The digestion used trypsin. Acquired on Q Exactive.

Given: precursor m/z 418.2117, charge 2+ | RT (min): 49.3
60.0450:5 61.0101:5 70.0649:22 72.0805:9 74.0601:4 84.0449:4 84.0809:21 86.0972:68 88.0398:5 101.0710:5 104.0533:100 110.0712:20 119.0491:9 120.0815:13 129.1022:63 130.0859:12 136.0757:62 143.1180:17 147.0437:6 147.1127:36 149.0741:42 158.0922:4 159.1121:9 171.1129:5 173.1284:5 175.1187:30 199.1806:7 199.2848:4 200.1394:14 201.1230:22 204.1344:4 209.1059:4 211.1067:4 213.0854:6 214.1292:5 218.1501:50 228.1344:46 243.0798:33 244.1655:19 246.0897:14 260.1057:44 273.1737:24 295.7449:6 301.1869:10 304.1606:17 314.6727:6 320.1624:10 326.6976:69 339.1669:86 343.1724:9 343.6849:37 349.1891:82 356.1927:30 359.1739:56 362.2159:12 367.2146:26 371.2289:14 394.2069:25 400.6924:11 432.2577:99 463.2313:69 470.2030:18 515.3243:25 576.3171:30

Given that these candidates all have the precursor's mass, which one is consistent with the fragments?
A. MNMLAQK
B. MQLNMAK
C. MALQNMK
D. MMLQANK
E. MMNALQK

Answer: B
Number of matched b and y ions: 2 for A, 6 for B, 1 for C, 1 for D and 1 for E.

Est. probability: 0.99
Annotated peaks: [(84.0449, "immonium Q-NH3"), (84.0809, "immonium K-NH3"), (86.0972, "immonium L/I"), (101.0710, "immonium Q"), (104.0533, "immonium M"), (129.1022, "y1-H2O"), (130.0859, "y1-NH3"), (147.1127, "y1"), (200.1394, "y2-H2O"), (201.1230, "y2-NH3"), (218.1501, "y2"), (243.0798, "b2-NH3"), (260.1057, "b2"), (349.1891, "y3"), (356.1927, "internal QLN"), (359.1739, "internal LNM"), (463.2313, "y4"), (470.2030, "b4-NH3"), (576.3171, "y5")]